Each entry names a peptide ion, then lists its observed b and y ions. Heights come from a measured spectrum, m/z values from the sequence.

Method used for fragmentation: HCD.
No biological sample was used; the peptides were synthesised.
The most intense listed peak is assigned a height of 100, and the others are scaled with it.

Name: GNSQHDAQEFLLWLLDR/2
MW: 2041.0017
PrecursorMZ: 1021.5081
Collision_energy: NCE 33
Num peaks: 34
172.07 20 b2
175.12 100 y1
259.10 20 b3
290.15 25 y2
387.16 3 b4
403.23 43 y3
516.31 80 y4
524.22 50 b5
639.25 68 b6
702.39 100 y11^2
702.39 100 y5
710.29 41 b7
763.85 2 b13^2
815.48 64 y6
820.40 3 b14^2
828.43 88 y13^2
838.34 25 b8
876.94 3 b15^2
892.46 3 y14^2
928.56 44 y7
935.98 20 y15^2
967.39 26 b9
993.00 6 y16^2
1075.63 63 y8
1114.45 20 b10
1204.67 59 y9
1227.54 26 b11
1332.73 58 y10
1340.62 25 b12
1403.77 84 y11
1518.80 78 y12
1526.70 8 b13
1639.79 3 b14
1655.85 21 y13

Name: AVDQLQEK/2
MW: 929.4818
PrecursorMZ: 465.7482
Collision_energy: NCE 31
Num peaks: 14
147.11 10 y1
171.11 38 b2
259.15 1 y4^2
276.16 15 y2
286.14 6 b3
404.21 21 y3
414.20 4 b4
430.23 1 y7^2
517.30 24 y4
527.28 2 b5
645.36 13 y5
655.34 1 b6
760.38 100 y6
859.45 5 y7

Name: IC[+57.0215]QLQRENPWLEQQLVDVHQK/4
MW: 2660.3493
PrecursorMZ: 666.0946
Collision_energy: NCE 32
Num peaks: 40
147.11 17 y1
274.12 47 b2
275.17 17 y2
280.16 3 y7^3
313.67 3 y5^2
363.20 10 y6^2
402.18 19 b3
412.23 41 y3
419.74 5 y7^2
464.74 8 b7^2
483.77 4 y8^2
508.27 4 y12^3
511.30 41 y4
515.26 7 b4
521.76 39 b8^2
540.62 5 y13^3
547.80 4 y9^2
570.28 23 b9^2
612.32 7 y10^2
626.33 75 y5
643.32 4 b5
663.32 37 b10^2
668.86 7 y11^2
719.87 23 b11^2
725.39 100 y6
761.90 7 y12^2
784.39 36 b12^2
796.75 4 y19^3
810.43 13 y13^2
838.48 47 y7
848.42 9 b13^2
850.10 6 y20^3
928.47 4 b7
966.54 20 y8
1042.51 37 b8
1094.60 11 y9
1223.64 18 y10
1325.64 8 b10
1336.72 8 y11
1438.73 5 b11

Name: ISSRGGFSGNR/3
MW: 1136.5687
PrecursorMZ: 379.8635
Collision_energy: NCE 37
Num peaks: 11
175.12 45 y1
201.12 2 b2
289.16 2 y2
346.18 12 y3
425.72 2 y8^2
433.22 22 y4
469.23 20 y9^2
512.75 100 y10^2
580.28 7 y5
637.31 13 y6
694.33 58 y7

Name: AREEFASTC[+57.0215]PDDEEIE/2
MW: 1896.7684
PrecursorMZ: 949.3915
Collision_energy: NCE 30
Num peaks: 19
148.06 26 y1
228.15 4 b2
261.14 38 y2
357.19 3 b3
486.23 18 b4
633.30 24 b5
690.28 4 b12^2
704.34 51 b6
754.80 5 b13^2
791.37 23 b7
819.32 4 b14^2
846.34 25 y7
892.42 34 b8
1006.37 6 y8
1052.45 100 b9
1264.53 17 b11
1379.55 15 b12
1508.60 11 b13
1637.64 25 b14

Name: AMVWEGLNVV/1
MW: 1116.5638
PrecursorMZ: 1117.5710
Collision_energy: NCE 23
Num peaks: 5
617.28 13 b5
674.30 11 b6
787.38 26 b7
901.42 29 b8
1000.49 100 b9

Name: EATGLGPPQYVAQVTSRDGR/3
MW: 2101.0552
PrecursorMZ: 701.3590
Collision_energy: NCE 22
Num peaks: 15
175.12 2 y1
201.09 5 b2
232.14 3 y2
302.13 3 b3
359.16 2 b4
472.24 9 b5
529.26 6 b6
626.33 2 y11^2
738.88 4 y13^2
787.41 51 y14^2
815.92 100 y15^2
872.46 11 y16^2
900.97 12 y17^2
951.50 13 y18^2
1088.58 4 y10

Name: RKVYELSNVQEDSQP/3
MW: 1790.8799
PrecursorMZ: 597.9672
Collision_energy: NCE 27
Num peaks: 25
116.07 100 y1
244.13 2 y2
274.17 1 b4^2
285.20 1 b2
331.16 1 y3
338.69 1 b5^2
384.27 3 b3
395.23 2 b6^2
438.75 2 b7^2
495.77 12 b8^2
545.31 24 b9^2
547.34 2 b4
609.34 30 b10^2
673.86 19 b11^2
676.38 4 b5
731.37 44 b12^2
774.89 25 b13^2
789.46 5 b6
838.92 41 b14^2
876.49 2 b7
990.54 3 b8
1089.61 7 b9
1217.66 3 b10
1346.71 1 b11
1548.77 1 b13

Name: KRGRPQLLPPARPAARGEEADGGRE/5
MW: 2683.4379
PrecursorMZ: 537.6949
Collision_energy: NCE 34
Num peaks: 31
148.06 30 y1
249.67 13 b4^2
267.12 3 y5^2
285.20 3 b2
298.19 3 b5^2
302.64 2 y6^2
317.21 7 b8^3
349.56 14 b9^3
359.16 2 y10^3
361.18 5 y3
381.91 2 b10^3
418.20 76 y4
418.76 6 b7^2
438.87 13 y13^3
457.62 83 b12^3
475.31 51 b8^2
498.33 3 b4
523.83 5 b9^2
533.23 28 y5
546.94 7 y16^3
573.76 5 y11^2
579.29 57 y17^3
604.27 23 y6
607.88 18 b11^2
609.28 9 y12^2
616.98 17 y18^3
654.68 10 y19^3
657.81 100 y13^2
697.36 5 y20^3
729.71 5 y21^3
733.31 8 y7

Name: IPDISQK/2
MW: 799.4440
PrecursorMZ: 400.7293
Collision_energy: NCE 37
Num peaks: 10
147.11 39 y1
211.14 4 b2
275.17 25 y2
295.66 1 y5^2
326.17 49 b3
344.19 42 y6^2
362.20 100 y3
475.29 54 y4
590.31 81 y5
687.37 39 y6

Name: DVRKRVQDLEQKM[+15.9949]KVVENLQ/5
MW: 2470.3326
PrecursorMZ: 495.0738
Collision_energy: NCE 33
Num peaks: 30
147.08 100 y1
215.10 1 b2
260.16 7 y2
333.19 5 b8^3
370.88 2 b9^3
371.20 1 b3
377.74 1 b6^2
413.90 5 b10^3
441.77 7 b7^2
456.58 2 b11^3
488.76 2 y8^2
492.27 1 y12^3
499.28 43 b8^2
499.28 43 b12^3
548.29 6 b13^3
555.82 12 b9^2
590.99 11 b14^3
620.34 44 b10^2
624.02 18 b15^3
657.04 23 b16^3
684.37 23 b11^2
700.05 36 b17^3
701.05 4 y17^3
738.07 52 b18^3
748.42 12 b12^2
775.76 2 b19^3
821.94 3 b13^2
885.99 2 b14^2
935.52 2 b15^2
985.05 1 b16^2

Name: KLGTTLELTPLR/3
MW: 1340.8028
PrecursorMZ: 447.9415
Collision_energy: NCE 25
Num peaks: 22
175.12 5 y1
193.13 19 y3^2
242.19 2 b2
243.66 13 y4^2
288.20 2 y2
300.20 4 y5^2
307.70 1 b6^2
364.72 1 y6^2
372.22 9 b7^2
385.26 100 y3
400.26 2 b4
421.26 2 y7^2
428.76 3 b8^2
479.28 12 b9^2
486.30 61 y4
501.30 28 b5
599.39 42 y5
614.39 32 b6
728.43 22 y6
743.43 54 b7
856.51 20 b8
957.56 2 b9